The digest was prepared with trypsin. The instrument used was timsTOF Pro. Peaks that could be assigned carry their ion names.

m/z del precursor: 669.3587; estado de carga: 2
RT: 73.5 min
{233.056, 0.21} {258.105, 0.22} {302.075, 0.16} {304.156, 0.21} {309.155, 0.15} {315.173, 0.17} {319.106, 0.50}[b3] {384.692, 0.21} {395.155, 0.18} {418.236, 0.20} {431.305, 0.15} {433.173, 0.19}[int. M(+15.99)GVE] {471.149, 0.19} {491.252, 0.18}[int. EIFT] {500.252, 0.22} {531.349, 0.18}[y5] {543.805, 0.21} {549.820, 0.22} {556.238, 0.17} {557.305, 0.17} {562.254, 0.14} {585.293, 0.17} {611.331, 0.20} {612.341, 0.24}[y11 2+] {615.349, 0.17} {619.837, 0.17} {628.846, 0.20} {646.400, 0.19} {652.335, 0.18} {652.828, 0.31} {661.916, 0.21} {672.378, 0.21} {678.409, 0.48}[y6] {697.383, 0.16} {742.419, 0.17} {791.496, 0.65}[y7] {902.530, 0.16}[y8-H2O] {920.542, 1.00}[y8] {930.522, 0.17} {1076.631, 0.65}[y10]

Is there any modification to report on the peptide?
Modified: yes (oxidation on M2).

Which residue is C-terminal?
K, that is, lysine.

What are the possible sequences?
NM(+15.99)GVEIFTLGIK
Match confidence: 0.99

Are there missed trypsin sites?
None were missed.

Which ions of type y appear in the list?
y5, y6, y7, y8, y10 and y11.